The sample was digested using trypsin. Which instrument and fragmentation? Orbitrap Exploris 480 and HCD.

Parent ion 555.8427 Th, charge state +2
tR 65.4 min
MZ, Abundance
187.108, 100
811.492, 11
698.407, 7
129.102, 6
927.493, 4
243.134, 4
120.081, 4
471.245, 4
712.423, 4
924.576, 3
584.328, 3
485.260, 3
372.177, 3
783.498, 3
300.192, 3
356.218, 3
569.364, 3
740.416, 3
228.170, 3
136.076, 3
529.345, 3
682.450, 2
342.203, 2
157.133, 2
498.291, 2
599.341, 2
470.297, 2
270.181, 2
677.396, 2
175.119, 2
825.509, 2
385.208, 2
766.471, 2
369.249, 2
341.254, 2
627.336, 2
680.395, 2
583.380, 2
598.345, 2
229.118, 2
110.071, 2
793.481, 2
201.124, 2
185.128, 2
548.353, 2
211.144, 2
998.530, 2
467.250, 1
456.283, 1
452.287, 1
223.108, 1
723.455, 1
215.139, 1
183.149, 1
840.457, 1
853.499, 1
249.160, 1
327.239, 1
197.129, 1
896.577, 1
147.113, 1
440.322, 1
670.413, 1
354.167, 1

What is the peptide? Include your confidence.
VKVELEILPA [0.99]

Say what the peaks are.
187.108 is y2+, 201.124 is int(VE-CO), 211.144 is b2-NH3+, 215.139 is int(EL-CO), 228.170 is b2+, 229.118 is int(VE), 243.134 is int(EL), 300.192 is y3+, 327.239 is b3+, 342.203 is int(VEL), 354.167 is int(ELE-H2O), 356.218 is int(LEI), 372.177 is int(ELE), 456.283 is b4+, 470.297 is int(KVEL), 471.245 is int(VELE), 485.260 is int(ELEI), 569.364 is b5+, 670.413 is a6+, 680.395 is b6-H2O+, 698.407 is b6+, 783.498 is a7+, 793.481 is b7-H2O+, 811.492 is b7+, 896.577 is a8+, 924.576 is b8+

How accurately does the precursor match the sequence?
Error +1.1 ppm vs. calculated m/z 555.8421.